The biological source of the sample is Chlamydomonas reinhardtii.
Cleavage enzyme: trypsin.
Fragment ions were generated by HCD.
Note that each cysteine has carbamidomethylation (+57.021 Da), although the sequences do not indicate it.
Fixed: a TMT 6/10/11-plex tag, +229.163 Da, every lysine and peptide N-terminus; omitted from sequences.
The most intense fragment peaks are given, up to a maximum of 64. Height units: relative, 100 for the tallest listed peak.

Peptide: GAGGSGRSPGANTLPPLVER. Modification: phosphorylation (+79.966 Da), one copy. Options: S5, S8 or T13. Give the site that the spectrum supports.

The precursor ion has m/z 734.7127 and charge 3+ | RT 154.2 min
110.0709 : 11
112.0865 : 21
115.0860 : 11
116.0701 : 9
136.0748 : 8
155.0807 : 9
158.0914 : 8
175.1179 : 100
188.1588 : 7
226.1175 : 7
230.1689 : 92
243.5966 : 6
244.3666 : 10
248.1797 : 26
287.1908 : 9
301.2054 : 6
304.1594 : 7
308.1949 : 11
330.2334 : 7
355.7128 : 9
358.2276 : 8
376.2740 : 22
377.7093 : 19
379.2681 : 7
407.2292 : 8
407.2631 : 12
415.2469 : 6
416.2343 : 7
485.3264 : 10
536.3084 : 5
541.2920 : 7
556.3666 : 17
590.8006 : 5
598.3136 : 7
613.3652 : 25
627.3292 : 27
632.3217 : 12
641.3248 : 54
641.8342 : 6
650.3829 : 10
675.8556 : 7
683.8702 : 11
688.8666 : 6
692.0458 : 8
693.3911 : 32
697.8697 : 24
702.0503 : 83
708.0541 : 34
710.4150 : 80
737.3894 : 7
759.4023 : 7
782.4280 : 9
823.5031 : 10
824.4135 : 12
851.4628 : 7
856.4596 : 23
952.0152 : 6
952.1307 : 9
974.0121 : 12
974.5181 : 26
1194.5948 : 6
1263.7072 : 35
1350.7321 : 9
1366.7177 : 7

The ions y15++ at 782.4280 and y13 at 1350.7321 fit S5 and not S8. Take y15++ at 782.4280, y12 at 1263.7072 and y13 at 1350.7321: this evidence fits S5 and not T13. GAGGS(ph)GRSPGANTLPPLVER, with S5 as the site.

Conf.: confident
Fragment matches: 112.0865 is imm R-NH3 | 155.0807 is PG internal | 158.0914 is y1-NH3 | 175.1179 is y1 | 226.1175 is PGA internal | 230.1689 is intact tag | 287.1908 is b1 | 304.1594 is y2 | 308.1949 is LPP internal | 330.2334 is a2 | 355.7128 is y6++ | 358.2276 is b2 | 377.7093 is b7-H3PO4++ | 407.2631 is PPLV internal | 415.2469 is b3 | 536.3084 is PPLVE internal | 541.2920 is b5-H3PO4 | 590.8006 is b12-H3PO4++ | 598.3136 is b6-H3PO4 | 613.3652 is y5 | 641.3248 is b13-H3PO4++ | 693.3911 is y6-NH3 | 697.8697 is b14-H3PO4++ | 702.0503 is parent-H3PO4+++ | 710.4150 is y6 | 782.4280 is y15++ | 823.5031 is y7 | 851.4628 is b17-H3PO4++ | 1263.7072 is y12 | 1350.7321 is y13